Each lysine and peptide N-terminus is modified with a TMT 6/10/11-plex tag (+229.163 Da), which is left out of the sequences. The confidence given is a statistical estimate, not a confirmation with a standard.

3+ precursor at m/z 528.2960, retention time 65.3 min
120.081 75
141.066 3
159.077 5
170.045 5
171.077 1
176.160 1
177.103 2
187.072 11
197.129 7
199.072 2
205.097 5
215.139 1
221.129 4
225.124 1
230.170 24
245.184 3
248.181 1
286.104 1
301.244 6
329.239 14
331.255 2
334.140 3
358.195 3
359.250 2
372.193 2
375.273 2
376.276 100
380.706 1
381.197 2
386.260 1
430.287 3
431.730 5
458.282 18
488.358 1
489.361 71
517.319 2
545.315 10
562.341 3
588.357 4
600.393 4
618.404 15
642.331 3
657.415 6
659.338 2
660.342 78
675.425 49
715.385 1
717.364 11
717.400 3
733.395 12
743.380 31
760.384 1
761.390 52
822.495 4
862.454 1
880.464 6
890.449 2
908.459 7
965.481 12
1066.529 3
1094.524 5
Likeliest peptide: VESDTFGELK
Confidence: confident
Alternatives: none close
Modifications: only the fixed ones
Monoisotopic mass: 1581.8656 Da
Share of listed intensity explained: 90%
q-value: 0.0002
Protein: fumarate hydratase (Fum1, Q8SXM1)
Protein's organism: Drosophila melanogaster
Neutral mass: 1581.866 Da
Peak assignments: 120.081 [immonium F], 159.077 [internal GE-CO], 177.103 [internal FG-CO], 187.072 [internal GE], 205.097 [internal FG], 230.170 [intact tag], 245.184 [y2++], 301.244 [a1], 329.239 [b1], 334.140 [internal FGE], 359.250 [y1-NH3], 376.276 [y1], 430.287 [a2], 458.282 [b2], 489.361 [y2], 517.319 [a3], 545.315 [b3], 600.393 [y3-H2O], 618.404 [y3], 642.331 [b4-H2O], 657.415 [y4-H2O], 660.342 [b4], 675.425 [y4], 733.395 [a5], 743.380 [b5-H2O], 761.390 [b5], 822.495 [y5], 880.464 [a6], 890.449 [b6-H2O], 908.459 [b6], 965.481 [b7], 1066.529 [a8], 1094.524 [b8]

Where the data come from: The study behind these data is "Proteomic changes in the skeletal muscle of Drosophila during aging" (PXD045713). The material is from Drosophila melanogaster. The sample: run type: fraction series; strain: w1118; material: thorax (skeletal muscle), male; mixed conditions: age 1 week and 8 weeks; fraction: 9. The peptides result from digestion with trypsin. Fragment spectra were generated by HCD and measured on Orbitrap Fusion.